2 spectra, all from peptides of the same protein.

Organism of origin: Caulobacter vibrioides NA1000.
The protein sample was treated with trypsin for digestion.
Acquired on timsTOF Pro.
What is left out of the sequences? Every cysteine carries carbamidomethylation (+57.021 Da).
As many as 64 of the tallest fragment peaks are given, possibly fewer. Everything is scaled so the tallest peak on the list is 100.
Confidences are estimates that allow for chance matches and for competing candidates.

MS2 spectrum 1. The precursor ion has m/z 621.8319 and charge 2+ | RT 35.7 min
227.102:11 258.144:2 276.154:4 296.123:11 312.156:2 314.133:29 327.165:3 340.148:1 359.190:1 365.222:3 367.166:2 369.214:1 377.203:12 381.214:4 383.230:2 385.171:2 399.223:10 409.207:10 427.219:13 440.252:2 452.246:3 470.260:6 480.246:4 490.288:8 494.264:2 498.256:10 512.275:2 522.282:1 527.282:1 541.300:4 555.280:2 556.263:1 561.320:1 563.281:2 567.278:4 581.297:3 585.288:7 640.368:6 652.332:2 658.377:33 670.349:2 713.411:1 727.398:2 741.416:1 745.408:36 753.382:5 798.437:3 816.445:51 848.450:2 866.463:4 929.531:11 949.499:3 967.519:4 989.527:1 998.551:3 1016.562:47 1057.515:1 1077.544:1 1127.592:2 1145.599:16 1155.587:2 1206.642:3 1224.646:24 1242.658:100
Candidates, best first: {"PESIASPALTEK": "confident"}
Labelled peaks: 227.102 -> b2+; 258.144 -> y2-H2O+; 276.154 -> y2+; 296.123 -> b3-H2O+; 314.133 -> b3+; 327.165 -> internal ASPA; 359.190 -> y3-H2O+; 369.214 -> internal IASP; 377.203 -> y3+; 383.230 -> internal PALT; 399.223 -> a4+; 409.207 -> b4-H2O+; 427.219 -> b4+; 470.260 -> a5+; 480.246 -> b5-H2O+; 490.288 -> y4+; 498.256 -> b5+; 512.275 -> internal PALTE; 561.320 -> y5+; 567.278 -> b6-H2O+; 585.288 -> b6+; 640.368 -> y6-H2O+; 658.377 -> y6+; 727.398 -> y7-H2O+; 745.408 -> y7+; 753.382 -> b8+; 798.437 -> y8-H2O+; 816.445 -> y8+; 848.450 -> b9-H2O+; 866.463 -> b9+; 929.531 -> y9+; 949.499 -> b10-H2O+; 998.551 -> y10-H2O+; 1016.562 -> y10+; 1127.592 -> y11-H2O+; 1145.599 -> y11+; 1242.658 -> parent+

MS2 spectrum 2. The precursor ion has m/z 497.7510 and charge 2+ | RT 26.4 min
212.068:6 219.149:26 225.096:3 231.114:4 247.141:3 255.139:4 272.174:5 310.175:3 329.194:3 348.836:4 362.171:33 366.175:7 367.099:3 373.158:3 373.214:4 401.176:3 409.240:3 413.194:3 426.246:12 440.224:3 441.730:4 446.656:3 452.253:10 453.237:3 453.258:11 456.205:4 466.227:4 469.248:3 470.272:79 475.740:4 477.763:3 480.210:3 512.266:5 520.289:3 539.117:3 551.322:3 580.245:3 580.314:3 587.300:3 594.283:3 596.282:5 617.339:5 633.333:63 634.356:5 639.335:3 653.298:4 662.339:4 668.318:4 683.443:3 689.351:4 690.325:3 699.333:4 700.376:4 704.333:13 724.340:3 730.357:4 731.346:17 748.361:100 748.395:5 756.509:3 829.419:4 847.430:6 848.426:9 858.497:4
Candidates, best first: {"FVDYPTPR": "confident"}
Labelled peaks: 219.149 -> a2+; 247.141 -> b2+; 272.174 -> y2+; 362.171 -> b3+; 366.175 -> y6-NH3++; 373.214 -> y3+; 470.272 -> y4+; 633.333 -> y5+; 730.357 -> y6-H2O+; 748.361 -> y6+; 829.419 -> y7-H2O+; 847.430 -> y7+

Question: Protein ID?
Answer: Cytochrome b (CCNA_00506, A0A0H3C607).

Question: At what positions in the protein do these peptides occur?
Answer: FVDYPTPR (31-38), PESIASPALTEK (413-424).

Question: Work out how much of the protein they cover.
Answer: Together they cover 20 out of 426 residues (5%).